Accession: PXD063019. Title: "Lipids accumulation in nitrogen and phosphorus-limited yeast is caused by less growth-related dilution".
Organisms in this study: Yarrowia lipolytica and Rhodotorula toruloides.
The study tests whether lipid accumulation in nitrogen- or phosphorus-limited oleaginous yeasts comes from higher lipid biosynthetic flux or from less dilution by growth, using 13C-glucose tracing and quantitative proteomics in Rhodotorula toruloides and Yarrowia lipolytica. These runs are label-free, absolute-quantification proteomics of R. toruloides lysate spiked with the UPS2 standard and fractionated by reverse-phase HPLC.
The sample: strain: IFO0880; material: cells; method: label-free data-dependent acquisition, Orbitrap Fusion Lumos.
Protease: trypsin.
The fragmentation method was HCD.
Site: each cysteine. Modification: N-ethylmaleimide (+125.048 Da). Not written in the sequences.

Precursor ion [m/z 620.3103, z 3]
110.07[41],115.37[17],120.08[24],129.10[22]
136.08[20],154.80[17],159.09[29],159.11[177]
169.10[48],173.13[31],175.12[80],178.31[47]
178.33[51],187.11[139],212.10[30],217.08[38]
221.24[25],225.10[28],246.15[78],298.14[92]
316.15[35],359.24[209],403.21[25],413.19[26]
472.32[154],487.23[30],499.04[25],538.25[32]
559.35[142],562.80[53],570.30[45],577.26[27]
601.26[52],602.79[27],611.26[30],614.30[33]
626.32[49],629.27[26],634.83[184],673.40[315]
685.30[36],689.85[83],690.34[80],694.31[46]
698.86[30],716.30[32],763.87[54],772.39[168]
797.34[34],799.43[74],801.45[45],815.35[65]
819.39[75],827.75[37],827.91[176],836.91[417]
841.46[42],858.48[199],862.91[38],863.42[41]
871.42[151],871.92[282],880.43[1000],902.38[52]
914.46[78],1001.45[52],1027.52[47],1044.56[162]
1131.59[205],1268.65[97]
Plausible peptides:
1) VSEFQHSWGQNSIIAR (confidence 0.99)
Monoisotopic mass: 1857.9122 Da | Matched intensity: 82% | Bonds covered: 15 of 15 | Residues the ladder does not order: none
Ions assigned: 175.12 (y1), 246.15 (y2), 359.24 (y3), 472.32 (y4), 559.35 (y5), 673.40 (y6), 801.45 (y7), 858.48 (y8), 1044.56 (y9), 1131.59 (y10), 1268.65 (y11), 634.83 (y11^2+), 698.86 (y12^2+), 772.39 (y13^2+), 836.91 (y14^2+), 880.43 (y15^2+), 187.11 (b2), 316.15 (b3), 1001.45 (b8), 694.31 (b12^2+), 841.46 (y8-NH3), 1027.52 (y9-NH3), 626.32 (y11-NH3^2+), 689.85 (y12-H2O^2+), 690.34 (y12-NH3^2+), 763.87 (y13-NH3^2+), 827.91 (y14-H2O^2+), 871.42 (y15-H2O^2+), 871.92 (y15-NH3^2+), 169.10 (b2-H2O), 298.14 (b3-H2O), 685.30 (b12-H2O^2+), 159.11 (a2), 217.08 (SE internal), 225.10 (HS internal), 413.19 (FQH internal), 110.07 (imm. H), 120.08 (imm. F), 159.09 (imm. W)